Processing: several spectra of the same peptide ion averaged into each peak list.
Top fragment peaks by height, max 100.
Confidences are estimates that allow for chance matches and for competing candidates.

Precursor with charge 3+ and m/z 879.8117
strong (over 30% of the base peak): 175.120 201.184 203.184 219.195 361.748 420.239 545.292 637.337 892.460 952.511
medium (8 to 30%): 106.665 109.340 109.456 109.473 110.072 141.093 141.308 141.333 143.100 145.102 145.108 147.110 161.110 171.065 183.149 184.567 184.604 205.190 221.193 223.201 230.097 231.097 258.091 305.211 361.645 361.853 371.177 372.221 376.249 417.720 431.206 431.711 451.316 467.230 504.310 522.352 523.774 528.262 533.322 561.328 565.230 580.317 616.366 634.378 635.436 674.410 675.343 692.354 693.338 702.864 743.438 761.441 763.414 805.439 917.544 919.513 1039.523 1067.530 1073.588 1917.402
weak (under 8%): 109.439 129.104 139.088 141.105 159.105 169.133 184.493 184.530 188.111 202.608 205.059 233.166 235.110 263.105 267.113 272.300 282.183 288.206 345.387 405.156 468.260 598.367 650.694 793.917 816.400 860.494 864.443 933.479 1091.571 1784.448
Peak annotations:
y1 175.120
y2 288.206
tag ion 305.211
PC[+57.0215]L internal 371.177
FPC[+57.0215] internal 405.156
b1 420.239
y3-NH3 431.206
y4-NH3 528.262
b2 533.322
y4 545.292
b3-H2O 616.366
b3 634.378
y5-NH3 675.343
y5 692.354
b4 763.414
y6 805.439
b5 892.460
y7 952.511
b6 1039.523
y8 1067.530
Peptide: [+304.2054]-DLTEEFVK[+304.2054]DFIFPC[+57.0215]LR
Probability correct: 99%
Could also be: none
Modifications: an iTRAQ 8-plex tag on the N-terminus, an iTRAQ 8-plex tag on K8 and carbamidomethylation on C14
Formula: C108[13C]14H189N27[15N]2O33S
Share of listed intensity explained: 29%
Cleavages seen: 13 of 15
Protein: Argininosuccinate synthase, chloroplastic (At4g24830, Q9SZX3)

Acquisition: Species sampled: Arabidopsis thaliana. Fragmentation type: HCD.